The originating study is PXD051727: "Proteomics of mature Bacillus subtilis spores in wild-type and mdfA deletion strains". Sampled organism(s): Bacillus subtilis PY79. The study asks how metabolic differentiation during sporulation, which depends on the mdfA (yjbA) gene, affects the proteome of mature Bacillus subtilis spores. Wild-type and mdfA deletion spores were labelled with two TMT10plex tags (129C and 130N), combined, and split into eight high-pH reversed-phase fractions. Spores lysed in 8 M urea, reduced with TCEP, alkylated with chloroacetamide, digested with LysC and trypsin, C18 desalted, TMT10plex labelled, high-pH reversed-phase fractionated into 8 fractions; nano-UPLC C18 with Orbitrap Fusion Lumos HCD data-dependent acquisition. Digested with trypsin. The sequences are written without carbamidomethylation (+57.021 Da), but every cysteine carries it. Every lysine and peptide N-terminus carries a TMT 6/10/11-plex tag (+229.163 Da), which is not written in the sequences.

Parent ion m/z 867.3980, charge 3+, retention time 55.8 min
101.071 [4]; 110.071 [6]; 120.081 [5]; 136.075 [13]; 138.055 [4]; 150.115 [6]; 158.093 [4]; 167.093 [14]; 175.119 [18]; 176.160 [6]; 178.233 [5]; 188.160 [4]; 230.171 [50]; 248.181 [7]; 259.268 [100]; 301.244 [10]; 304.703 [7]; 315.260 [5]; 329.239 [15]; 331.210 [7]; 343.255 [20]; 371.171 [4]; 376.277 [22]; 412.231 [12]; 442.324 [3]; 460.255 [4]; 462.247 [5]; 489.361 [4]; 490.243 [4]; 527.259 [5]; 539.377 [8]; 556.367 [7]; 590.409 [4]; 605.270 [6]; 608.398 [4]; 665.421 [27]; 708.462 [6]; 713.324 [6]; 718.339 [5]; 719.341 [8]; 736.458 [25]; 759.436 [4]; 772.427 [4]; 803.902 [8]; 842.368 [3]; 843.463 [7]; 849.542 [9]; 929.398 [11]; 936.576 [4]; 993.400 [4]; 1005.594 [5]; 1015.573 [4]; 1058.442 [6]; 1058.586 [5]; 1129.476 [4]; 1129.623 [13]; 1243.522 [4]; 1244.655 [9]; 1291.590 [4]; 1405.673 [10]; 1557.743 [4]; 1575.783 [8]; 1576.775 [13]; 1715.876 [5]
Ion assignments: no ion series assigned
Plausible peptides: no peptide assigned
Measured neutral mass: 2599.172 Da